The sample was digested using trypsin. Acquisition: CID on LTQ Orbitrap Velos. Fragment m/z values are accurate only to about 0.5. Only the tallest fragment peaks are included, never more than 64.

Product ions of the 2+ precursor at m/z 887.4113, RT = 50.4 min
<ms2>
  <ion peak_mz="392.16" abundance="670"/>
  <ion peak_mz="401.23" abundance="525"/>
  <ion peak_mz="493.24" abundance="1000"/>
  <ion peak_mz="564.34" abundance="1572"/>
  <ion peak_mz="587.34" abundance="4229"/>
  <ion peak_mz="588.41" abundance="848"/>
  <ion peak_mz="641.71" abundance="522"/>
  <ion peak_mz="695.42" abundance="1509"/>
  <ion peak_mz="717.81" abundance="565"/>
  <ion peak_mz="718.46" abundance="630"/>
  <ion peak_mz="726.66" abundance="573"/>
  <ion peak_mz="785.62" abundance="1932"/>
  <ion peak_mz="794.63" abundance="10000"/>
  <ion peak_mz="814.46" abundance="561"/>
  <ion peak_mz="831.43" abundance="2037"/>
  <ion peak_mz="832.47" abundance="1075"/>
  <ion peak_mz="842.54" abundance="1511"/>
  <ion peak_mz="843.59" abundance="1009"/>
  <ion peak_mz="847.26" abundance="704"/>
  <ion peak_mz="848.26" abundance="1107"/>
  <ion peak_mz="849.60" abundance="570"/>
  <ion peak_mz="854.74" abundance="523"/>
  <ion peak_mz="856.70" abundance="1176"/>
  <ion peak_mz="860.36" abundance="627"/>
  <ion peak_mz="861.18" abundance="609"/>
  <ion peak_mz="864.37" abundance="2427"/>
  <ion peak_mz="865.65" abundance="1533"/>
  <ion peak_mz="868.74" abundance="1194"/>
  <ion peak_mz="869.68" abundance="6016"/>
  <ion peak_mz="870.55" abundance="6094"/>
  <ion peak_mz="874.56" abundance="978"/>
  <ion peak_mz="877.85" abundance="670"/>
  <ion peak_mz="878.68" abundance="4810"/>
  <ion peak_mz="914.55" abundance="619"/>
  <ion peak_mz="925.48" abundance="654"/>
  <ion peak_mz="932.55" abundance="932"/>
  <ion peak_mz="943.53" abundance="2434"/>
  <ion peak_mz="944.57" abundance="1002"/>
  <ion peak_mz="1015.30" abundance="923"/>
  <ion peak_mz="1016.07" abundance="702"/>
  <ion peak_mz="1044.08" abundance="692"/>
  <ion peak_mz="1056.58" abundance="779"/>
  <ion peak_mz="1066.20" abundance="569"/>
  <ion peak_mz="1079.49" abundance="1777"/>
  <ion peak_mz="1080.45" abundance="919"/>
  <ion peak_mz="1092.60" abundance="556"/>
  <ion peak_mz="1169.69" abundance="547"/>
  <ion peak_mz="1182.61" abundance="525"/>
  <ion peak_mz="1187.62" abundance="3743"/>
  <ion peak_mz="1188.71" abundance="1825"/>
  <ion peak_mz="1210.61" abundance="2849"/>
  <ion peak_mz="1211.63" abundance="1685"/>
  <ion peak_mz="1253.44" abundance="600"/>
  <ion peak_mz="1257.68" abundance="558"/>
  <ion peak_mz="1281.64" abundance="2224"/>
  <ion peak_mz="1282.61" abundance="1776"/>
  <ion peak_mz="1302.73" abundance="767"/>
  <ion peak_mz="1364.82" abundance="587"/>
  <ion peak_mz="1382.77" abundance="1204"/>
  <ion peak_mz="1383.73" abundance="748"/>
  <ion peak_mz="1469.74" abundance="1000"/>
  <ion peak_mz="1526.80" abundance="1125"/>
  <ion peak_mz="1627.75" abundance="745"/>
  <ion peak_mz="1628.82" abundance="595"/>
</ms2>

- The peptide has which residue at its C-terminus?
  That is lysine (K).

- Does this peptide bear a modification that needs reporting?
  No.

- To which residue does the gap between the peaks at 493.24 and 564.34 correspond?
  The match is alanine (A): gap 71.10, residue mass 71.04.

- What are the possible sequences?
  ADREDMITFMATSGTK
ID confidence: 0.99

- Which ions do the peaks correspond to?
  y4+ 392.16 | y5+ 493.24 | y6+ 564.34 | y7+ 695.42 | y8+ 842.54 | y9+ 943.53 | y10+ 1056.58 | y11+ 1187.62 | y12+ 1302.73 | y14++ 794.63 | b5+ 587.34 | b6+ 718.46 | b7+ 831.43 | b8+ 932.55 | b9+ 1079.49 | b10+ 1210.61 | b11+ 1281.64 | b12+ 1382.77 | b13+ 1469.74 | b14+ 1526.80 | b15+ 1627.75 | y9-H2O+ 925.48 | y11-H2O+ 1169.69 | y14-H2O++ 785.62 | b7-NH3+ 814.46 | b8-H2O+ 914.55 | b12-H2O+ 1364.82 | a10+ 1182.61 | prec-H2O++ 878.68 | b5+ iso1 588.41 | b7+ iso1 832.47 | y8+ iso1 843.59 | y9+ iso1 944.57 | b9+ iso1 1080.45 | y11+ iso1 1188.71 | b10+ iso1 1211.63 | b11+ iso1 1282.61 | b12+ iso1 1383.73 | b15+ iso1 1628.82

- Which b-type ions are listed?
  b5, b6, b7, b8, b9, b10, b11, b12, b13, b14 and b15.

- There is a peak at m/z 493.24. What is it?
  Peak at m/z 493.24, assigned y5+: the last 5 residues (TSGTK), charge 1+.

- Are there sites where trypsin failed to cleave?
  1 missed, following R3.